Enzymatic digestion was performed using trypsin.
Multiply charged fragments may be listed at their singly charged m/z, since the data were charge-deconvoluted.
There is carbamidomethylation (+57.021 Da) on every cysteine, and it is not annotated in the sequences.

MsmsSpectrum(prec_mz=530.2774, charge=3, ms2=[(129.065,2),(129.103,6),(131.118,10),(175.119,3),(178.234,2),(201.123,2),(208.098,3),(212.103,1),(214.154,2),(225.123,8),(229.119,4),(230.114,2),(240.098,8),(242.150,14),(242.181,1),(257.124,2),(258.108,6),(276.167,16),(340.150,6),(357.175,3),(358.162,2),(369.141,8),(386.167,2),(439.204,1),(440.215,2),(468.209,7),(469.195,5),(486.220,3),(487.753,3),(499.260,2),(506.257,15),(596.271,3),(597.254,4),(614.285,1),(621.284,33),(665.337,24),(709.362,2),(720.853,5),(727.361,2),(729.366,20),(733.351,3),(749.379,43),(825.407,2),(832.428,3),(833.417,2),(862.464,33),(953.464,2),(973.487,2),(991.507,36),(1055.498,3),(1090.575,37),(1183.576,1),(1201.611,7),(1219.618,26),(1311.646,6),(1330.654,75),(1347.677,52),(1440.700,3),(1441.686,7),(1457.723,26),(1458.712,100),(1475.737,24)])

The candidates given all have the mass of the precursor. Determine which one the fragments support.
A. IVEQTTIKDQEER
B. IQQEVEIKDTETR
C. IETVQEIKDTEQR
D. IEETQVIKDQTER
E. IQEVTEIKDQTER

B.

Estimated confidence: very strong, 99%
Peak labels:
y1	175.119
y2	276.167
y4	506.257
y5	621.284
y6	749.379
y7	862.464
y8	991.507
y9	1090.575
y10	1219.618
y11	1347.677
y12	1475.737
b2	242.150
b6	727.361
y8-H2O	973.487
y10-H2O	1201.611
y11-NH3	1330.654
y11-H2O++	665.337
y12-H2O	1457.723
y12-NH3	1458.712
y12-H2O++	729.366
b2-NH3	225.123
a2	214.154
internal-EV-CO	201.123
internal-EV	229.119
internal-QE-CO	230.114
internal-QE-H2O	240.098
internal-QQ	257.124
internal-QE	258.108
internal-EVE-H2O	340.150
internal-QEV	357.175
internal-EVE	358.162
internal-QQE	386.167
internal-QEVE	486.220